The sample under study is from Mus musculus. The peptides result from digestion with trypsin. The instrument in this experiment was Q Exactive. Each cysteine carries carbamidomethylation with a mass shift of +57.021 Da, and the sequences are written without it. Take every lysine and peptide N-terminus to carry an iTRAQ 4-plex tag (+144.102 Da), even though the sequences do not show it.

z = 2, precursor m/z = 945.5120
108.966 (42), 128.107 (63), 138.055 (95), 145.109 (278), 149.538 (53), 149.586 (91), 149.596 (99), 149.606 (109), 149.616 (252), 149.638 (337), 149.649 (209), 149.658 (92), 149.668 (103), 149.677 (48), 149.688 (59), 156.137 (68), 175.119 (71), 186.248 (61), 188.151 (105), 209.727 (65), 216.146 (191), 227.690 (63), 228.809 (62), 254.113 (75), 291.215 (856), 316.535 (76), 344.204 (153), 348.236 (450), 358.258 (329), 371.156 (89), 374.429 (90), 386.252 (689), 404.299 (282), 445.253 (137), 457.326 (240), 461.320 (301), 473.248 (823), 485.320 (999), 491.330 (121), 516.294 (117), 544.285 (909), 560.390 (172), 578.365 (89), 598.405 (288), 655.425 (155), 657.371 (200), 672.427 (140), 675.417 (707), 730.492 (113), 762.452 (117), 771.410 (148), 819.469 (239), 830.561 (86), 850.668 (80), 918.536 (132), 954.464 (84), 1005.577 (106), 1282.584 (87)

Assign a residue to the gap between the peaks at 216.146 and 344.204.
The residue matching the gap of 128.058 is glutamine (Q), residue mass 128.059.

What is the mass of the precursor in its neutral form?
Mass (neutral) 1889.009 Da, computed as (m/z − 1.00728) × 2.

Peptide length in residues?
The peptide is 16 residues long.

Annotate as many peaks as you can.
291.22: y1 +K
404.30: y2 +I
491.33: y3 +S
578.37: y4 +S
675.42: y5 +P
762.45: y6 +S
819.47: y7 +G
918.54: y8 +V
1005.58: y9 +S
216.15: b1 +A
344.20: b2 +Q
473.25: b3 +E
544.29: b4 +A
657.37: b5 +I
771.41: b6 +N
954.46: b8-H2O
188.15: a1
445.25: a3
516.29: a4
145.11: cleaved tag

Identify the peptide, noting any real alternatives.
AQEAINNSVGSPSSIK, probability 99%

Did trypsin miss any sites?
There are none.

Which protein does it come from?
Outer dynein arm-docking complex subunit 4 (Odad4, Q9D4B2), residues 121 to 136.